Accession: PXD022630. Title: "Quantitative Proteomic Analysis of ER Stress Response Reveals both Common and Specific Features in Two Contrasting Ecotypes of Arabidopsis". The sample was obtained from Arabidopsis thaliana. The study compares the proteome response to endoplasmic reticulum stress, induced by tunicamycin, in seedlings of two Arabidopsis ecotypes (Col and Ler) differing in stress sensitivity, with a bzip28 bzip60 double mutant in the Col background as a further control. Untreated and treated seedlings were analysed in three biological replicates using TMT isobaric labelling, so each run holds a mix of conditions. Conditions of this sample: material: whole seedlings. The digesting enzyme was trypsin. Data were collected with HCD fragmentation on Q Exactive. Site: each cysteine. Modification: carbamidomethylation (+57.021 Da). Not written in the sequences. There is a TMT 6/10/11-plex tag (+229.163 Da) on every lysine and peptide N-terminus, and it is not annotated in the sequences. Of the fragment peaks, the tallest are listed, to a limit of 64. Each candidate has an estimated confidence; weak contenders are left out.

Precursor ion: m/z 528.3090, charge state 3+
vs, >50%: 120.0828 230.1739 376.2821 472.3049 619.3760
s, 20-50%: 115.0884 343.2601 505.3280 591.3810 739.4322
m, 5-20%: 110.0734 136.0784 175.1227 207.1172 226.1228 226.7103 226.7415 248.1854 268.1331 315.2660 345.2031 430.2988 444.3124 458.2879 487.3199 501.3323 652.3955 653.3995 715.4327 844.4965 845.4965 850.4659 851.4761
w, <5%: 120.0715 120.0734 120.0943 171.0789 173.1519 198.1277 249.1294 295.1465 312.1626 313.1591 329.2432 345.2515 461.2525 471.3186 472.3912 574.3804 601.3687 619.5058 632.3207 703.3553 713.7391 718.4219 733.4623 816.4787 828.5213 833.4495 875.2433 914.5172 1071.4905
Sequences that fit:
  IEFPQSFEK	firm
Theoretical neutral mass: 1581.8808 Da | Matched intensity: 70% | Bonds covered: 7 of 8 | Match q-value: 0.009 | Measured neutral mass: 1581.905 Da | Order not fixed by the main ion series: P4-Q5
Assigned peaks: {"120.08": "imm. F", "472.30": "b2", "619.38": "b3", "230.17": "tag ion", "376.28": "y1", "505.33": "y2", "591.38": "a3", "343.26": "b1", "739.43": "y4", "226.12": "int(PQ)", "652.40": "y3", "315.27": "a1", "444.31": "a2", "851.48": "y5-17+i", "850.47": "y5-17", "487.32": "y2-18", "845.50": "b5+i", "844.50": "b5", "198.13": "int(PQ-28)", "313.16": "int(PQS)", "295.15": "int(PQS-18)", "601.37": "b3-18"}